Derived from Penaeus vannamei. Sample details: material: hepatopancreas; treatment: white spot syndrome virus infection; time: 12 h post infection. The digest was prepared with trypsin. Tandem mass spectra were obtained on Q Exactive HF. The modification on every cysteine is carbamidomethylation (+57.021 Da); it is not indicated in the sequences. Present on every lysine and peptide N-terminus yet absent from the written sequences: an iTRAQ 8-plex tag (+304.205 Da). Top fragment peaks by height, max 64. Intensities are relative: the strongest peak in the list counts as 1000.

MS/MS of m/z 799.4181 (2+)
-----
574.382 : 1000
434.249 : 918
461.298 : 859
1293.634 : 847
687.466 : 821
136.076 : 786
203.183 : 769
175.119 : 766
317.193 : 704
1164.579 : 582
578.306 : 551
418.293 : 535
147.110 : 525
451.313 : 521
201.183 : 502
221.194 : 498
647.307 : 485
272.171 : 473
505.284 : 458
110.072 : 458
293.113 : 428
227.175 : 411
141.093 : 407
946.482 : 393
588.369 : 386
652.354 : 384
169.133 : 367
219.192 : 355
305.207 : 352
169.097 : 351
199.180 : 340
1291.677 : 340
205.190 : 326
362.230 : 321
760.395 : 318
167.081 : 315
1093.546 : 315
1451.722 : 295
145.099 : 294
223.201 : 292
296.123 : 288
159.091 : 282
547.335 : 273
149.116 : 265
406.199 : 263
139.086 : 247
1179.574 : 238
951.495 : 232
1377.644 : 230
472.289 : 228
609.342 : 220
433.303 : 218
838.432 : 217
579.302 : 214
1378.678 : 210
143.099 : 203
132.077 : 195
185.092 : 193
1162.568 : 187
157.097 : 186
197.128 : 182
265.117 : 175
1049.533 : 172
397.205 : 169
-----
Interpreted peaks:
175.119: y1 +R
317.193: y3 +AA
647.307: y7
760.395: y8 +I
946.482: y9 +W
1093.546: y10 +F
1164.579: y11 +A
434.249: b1 +E
505.284: b2 +A
652.354: b3 +F
838.432: b4 +W
159.091: Imm-W
Top candidate: EAFWIGGTDAAR, almost certain, 99%
Modifications: only the fixed ones; Chemical formula: C65[13C]7H108N19[15N]O21; Calculated monoisotopic mass: 1596.8203 Da; Precursor error: +0.8 ppm; Share of listed intensity explained: 23%; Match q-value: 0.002; Source protein: C-type lectin-1 (E9LXE6); Peptide ends: one end was not made by the enzyme; Order not fixed by the main ion series: G6-D9